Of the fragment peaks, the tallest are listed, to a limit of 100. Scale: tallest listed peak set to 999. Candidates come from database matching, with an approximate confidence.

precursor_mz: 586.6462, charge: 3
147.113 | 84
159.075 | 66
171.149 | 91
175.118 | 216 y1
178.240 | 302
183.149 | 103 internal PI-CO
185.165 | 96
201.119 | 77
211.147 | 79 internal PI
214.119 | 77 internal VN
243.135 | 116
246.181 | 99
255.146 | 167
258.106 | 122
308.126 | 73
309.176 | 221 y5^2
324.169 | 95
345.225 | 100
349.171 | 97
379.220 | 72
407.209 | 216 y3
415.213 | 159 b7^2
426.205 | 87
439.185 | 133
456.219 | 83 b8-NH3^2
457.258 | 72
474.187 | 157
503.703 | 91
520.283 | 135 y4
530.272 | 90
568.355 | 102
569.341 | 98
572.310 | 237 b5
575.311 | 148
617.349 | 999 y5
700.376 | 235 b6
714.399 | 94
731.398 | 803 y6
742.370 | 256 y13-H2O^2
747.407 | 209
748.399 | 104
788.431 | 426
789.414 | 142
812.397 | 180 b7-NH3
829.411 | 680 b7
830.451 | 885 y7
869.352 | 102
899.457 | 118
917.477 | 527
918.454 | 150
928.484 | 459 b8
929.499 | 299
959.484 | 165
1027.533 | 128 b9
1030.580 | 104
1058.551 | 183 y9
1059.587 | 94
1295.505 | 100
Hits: {"KQSEVQEVVNPIMTR": "high, 99%"}
PTMs: none
Mass error: +1.5 ppm
Intensity explained: 55%
Measured neutral mass: 1756.917 Da
Order taken from the database: K1-V5, M13-T14

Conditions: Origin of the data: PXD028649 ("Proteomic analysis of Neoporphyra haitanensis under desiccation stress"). Taxonomy: Pyropia haitanensis. Conditions of this sample: material: thalli; treatment: desiccation to 5% relative water content. Proteolysis was carried out with trypsin. The spectra come from Orbitrap Fusion Lumos, and fragmentation was by HCD.